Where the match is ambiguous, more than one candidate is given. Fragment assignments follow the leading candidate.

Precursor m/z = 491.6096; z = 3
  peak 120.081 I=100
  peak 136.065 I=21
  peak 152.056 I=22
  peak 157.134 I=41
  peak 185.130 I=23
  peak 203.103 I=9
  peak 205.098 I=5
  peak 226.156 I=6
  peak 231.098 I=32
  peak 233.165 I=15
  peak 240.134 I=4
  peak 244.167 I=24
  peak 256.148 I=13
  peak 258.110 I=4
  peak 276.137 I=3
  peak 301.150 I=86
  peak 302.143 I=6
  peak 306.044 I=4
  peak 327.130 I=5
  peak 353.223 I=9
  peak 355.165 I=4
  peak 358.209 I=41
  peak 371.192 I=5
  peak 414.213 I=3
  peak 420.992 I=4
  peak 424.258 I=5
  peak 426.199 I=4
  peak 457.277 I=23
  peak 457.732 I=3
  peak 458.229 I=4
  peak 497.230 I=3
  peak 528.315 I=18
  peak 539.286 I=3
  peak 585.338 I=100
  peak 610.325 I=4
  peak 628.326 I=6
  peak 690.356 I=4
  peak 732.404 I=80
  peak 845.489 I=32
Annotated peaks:
  244.167 y2
  358.209 y4
  457.277 y5
  528.315 y6
  585.338 y7
  732.404 y8
  845.489 y9
  185.130 b2
  628.326 b7
  226.156 y2-H2O
  256.148 y6-NH3++
  610.325 b7-H2O
  157.134 a2
  205.098 int FG
  258.110 int AAD
  276.137 int FGA
  371.192 int LAAD
  120.081 immonium F
Rank 1: ALAADSVLFGAVGGPK
Reliability: confident, 99%
Other candidates: none
Theoretical neutral mass: 1471.8035 Da; Mass error: +2.4 ppm; Explained intensity: 68%; Organism: Brucella abortus; Observed mass: 1471.807 Da

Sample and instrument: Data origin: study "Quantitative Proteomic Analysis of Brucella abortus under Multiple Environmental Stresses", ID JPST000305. The sample analysed here came from Brucella abortus. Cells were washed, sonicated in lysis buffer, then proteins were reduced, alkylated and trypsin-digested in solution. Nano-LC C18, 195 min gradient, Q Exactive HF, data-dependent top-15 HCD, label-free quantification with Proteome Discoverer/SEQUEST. Conditions of this sample: strain: 104-M; material: cells. Protease for the digest: trypsin.